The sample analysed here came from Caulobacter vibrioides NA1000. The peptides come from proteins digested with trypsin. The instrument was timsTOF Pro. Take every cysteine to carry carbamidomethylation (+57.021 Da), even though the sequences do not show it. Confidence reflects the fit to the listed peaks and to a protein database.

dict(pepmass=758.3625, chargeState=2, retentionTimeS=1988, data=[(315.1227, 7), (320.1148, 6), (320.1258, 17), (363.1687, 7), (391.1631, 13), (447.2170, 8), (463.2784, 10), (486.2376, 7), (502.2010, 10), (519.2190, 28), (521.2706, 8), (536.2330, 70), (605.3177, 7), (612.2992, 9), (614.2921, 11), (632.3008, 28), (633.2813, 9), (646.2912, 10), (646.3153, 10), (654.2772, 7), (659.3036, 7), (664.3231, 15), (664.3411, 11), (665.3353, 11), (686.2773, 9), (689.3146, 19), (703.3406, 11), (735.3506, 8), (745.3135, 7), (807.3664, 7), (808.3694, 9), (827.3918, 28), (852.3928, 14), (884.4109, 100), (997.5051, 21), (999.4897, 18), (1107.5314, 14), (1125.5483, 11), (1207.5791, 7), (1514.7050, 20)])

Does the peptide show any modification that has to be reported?
None to report.

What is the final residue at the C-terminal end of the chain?
Tyrosine [Y].

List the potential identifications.
GFDAQLGYKPEQY, probability 0.99

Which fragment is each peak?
[(320.13, "b3"), (391.16, "b4"), (502.20, "b5-NH3"), (519.22, "b5"), (536.23, "y4"), (614.29, "b6-H2O"), (632.30, "b6"), (646.32, "y5-H2O"), (659.30, "b12-NH3^2+"), (664.32, "y5"), (689.31, "b7"), (827.39, "y6"), (852.39, "b8"), (884.41, "y7"), (997.51, "y8"), (1107.53, "y9-H2O"), (1125.55, "y9")]

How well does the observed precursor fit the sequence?
By calculation the m/z is 758.3594, which means an error of +4.1 ppm.

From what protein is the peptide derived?
TonB-dependent receptor (CCNA_00210, A0A0H3C4Q2), residues 649 to 661.

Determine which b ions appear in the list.
b3, b4, b5, b6, b7 and b8.

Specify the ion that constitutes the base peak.
At m/z 884.4109: y7, corresponding to the last 7 residues (GYKPEQY), charge 1+.